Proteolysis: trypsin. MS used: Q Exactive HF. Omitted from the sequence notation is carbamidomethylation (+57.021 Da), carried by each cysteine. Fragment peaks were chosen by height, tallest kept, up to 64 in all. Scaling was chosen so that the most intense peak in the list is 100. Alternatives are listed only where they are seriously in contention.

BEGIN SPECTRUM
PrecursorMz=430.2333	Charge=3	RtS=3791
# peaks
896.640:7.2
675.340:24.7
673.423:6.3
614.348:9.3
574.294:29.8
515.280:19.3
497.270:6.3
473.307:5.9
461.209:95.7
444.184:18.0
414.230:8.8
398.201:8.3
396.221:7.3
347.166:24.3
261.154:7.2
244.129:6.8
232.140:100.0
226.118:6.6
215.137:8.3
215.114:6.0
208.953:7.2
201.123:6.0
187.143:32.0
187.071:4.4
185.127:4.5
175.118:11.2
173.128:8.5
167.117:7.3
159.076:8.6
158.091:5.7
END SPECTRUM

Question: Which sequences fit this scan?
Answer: ADKVTVTLNDGR (confidence 0.99)

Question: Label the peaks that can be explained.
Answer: y1+ (175.118), y2+ (232.140), y3+ (347.166), y4+ (461.209), y5+ (574.294), y6+ (675.340), b2+ (187.071), b4+ (414.230), b5+ (515.280), b6+ (614.348), y1-NH3+ (158.091), y2-NH3+ (215.114), y4-NH3+ (444.184), b4-H2O+ (396.221), b5-H2O+ (497.270), a2+ (159.076), int. VT-CO (173.128), int. TL-CO (187.143), int. VT (201.123), int. TL (215.137), int. DK (244.129)

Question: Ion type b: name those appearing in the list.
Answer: b2, b4, b5 and b6.

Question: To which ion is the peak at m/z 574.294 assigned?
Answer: m/z 574.294 represents y5+, namely the last 5 residues (LNDGR), charge 1+.

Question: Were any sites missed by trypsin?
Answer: The sequence shows 1: after K3.